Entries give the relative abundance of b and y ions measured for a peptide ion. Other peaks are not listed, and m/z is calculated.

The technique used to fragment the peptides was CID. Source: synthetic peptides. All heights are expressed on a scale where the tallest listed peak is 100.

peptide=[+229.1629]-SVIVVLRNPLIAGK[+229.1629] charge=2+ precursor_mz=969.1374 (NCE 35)
376.276	78	y1
416.271	16	b2
433.297	12	y2
504.334	19	y3
529.355	16	b3
549.353	3	y8++
604.390	3	b9++
605.895	6	y9++
617.418	9	y4
628.423	19	b4
655.430	6	y10++
660.932	28	b10++
704.964	3	y11++
717.474	12	b11++
727.492	19	b5
730.502	12	y5
752.992	6	b12++
761.506	6	y12++
781.503	9	b13++
811.040	19	y13++
827.555	34	y6
840.576	19	b6
941.598	100	y7
996.677	16	b7
1097.699	16	y8
1110.720	19	b8
1207.772	3	b9
1210.783	9	y9
1309.852	9	y10
1320.856	6	b10
1408.920	12	y11
1433.941	19	b11
1504.978	12	b12
1522.004	9	y12
1561.999	19	b13

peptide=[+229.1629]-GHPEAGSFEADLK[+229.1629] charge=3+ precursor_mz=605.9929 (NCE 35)
287.192	1	b1
325.677	12	b4++
361.195	11	b5++
376.276	62	y1
389.706	18	b6++
424.251	94	b2
433.222	14	b7++
476.271	3	y6++
489.360	66	y2
506.756	13	b8++
519.787	2	y7++
548.298	2	y8++
571.277	76	b9++
583.816	5	y9++
650.346	12	b4
664.309	100	b11++
675.424	54	y4
696.864	25	y11++
721.383	57	b5
778.405	6	b6
804.466	29	y5
865.437	8	b7
951.535	8	y6
1012.505	3	b8
1038.567	2	y7
1095.588	3	y8
1166.625	2	y9

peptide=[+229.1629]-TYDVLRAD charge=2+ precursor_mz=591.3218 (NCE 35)
205.082	1	y2
287.171	1	y5++
331.218	6	b1
344.685	3	y6++
361.183	2	y3
474.267	3	y4
489.285	58	b6++
494.281	6	b2
524.803	34	b7++
573.336	99	y5
609.308	100	b3
688.362	7	y6
708.377	27	b4
821.461	18	b5
851.426	9	y7

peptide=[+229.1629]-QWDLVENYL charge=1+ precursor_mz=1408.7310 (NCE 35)
544.308	9	b2
659.335	79	b3
772.419	47	b4
871.488	63	b5
1000.530	58	b6
1051.510	2	y8
1114.573	65	b7
1277.636	100	b8

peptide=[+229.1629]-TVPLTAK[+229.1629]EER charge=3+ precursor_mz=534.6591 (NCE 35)
175.119	9	y1
304.162	33	y2
331.218	7	b1
430.286	18	b2
431.253	5	y5++
481.777	1	y6++
585.387	14	b7++
586.845	24	y8++
636.380	18	y9++
640.423	7	b4
649.908	100	b8++
714.429	50	b9++
741.471	2	b5
1172.684	2	y8

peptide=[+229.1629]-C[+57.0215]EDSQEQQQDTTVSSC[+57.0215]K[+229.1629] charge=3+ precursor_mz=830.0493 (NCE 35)
376.276	12	y1
519.243	3	b2
536.306	25	y2
623.338	27	y3
627.813	3	y9++
634.270	7	b3
691.843	3	y10++
710.370	100	y4
721.302	5	b4
755.872	5	y11++
809.439	40	y5
820.393	10	y12++
849.361	10	b5
910.487	10	y6
978.404	13	b6
1011.534	3	y7
1106.462	17	b7
1126.561	3	y8
1234.521	12	b8
1362.579	5	b9
1477.606	2	b10

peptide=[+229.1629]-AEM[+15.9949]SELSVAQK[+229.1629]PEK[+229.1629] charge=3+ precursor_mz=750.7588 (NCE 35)
579.866	2	y6++
602.371	4	y3
729.458	100	y9++
793.360	4	b5
793.980	2	y10++
824.953	4	b11++

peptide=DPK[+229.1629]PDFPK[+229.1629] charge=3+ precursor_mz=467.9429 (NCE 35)
188.642	2	y1++
213.087	19	b2
237.168	12	y2++
285.676	4	b3++
310.702	13	y3++
334.202	7	b4++
368.216	4	y4++
376.276	67	y1
391.716	24	b5++
416.742	72	y5++
473.328	100	y2
513.776	7	b7++
570.345	44	b3
595.371	2	y6++
620.397	50	y3
667.398	2	b4
735.424	8	y4
782.425	4	b5
832.477	67	y5
929.493	2	b6

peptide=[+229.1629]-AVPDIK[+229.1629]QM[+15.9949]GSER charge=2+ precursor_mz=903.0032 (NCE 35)
301.207	28	b1
400.276	66	b2
448.215	5	y4
497.328	1	b3
540.787	2	y7++
541.852	2	b6++
595.250	1	y5
597.329	32	y8++
605.882	2	b7++
612.355	100	b4
654.843	2	y9++
703.369	23	y10++
723.309	4	y6
725.440	7	b5
752.903	17	y11++
815.947	14	b11++
1080.567	7	y7
1082.697	7	b6
1193.651	52	y8
1210.756	5	b7
1308.678	2	y9
1357.791	2	b8
1405.731	58	y10
1504.799	6	y11
1630.887	9	b11

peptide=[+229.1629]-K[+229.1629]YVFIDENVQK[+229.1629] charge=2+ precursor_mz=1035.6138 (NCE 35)
376.276	14	y1
504.334	16	y2
587.428	25	b1
603.403	6	y3
612.873	7	b6++
677.395	2	b7++
717.446	13	y4
734.416	6	b8++
742.403	1	y10++
750.491	17	b2
783.950	5	b9++
846.488	76	y5
847.980	28	b10++
849.560	24	b3
961.515	26	y6
996.628	15	b4
1074.599	13	y7
1109.712	13	b5
1221.668	32	y8
1224.739	100	b6
1320.736	20	y9
1353.782	16	b7
1467.825	15	b8
1483.799	48	y10
1566.893	24	b9
1694.952	20	b10

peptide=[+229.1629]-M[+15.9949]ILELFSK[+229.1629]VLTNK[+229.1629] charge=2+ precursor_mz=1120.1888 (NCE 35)
376.276	12	y1
377.206	5	b1
490.290	21	b2
580.892	1	y6++
591.366	32	y3
603.374	5	b3
624.408	3	y7++
697.942	5	y8++
704.450	32	y4
718.933	2	b8++
732.416	11	b4
754.484	18	y9++
768.467	2	b9++
803.519	26	y5
819.006	7	y10++
825.009	7	b10++
845.500	20	b5
875.533	10	b11++
932.090	20	y12++
992.569	11	b6
1079.601	100	b7
1160.777	13	y6
1247.809	28	y7
1394.877	29	y8
1436.859	9	b8
1507.961	28	y9
1535.927	15	b9
1637.004	15	y10
1649.011	15	b10
1750.059	16	b11
1863.172	8	y12
1864.102	6	b12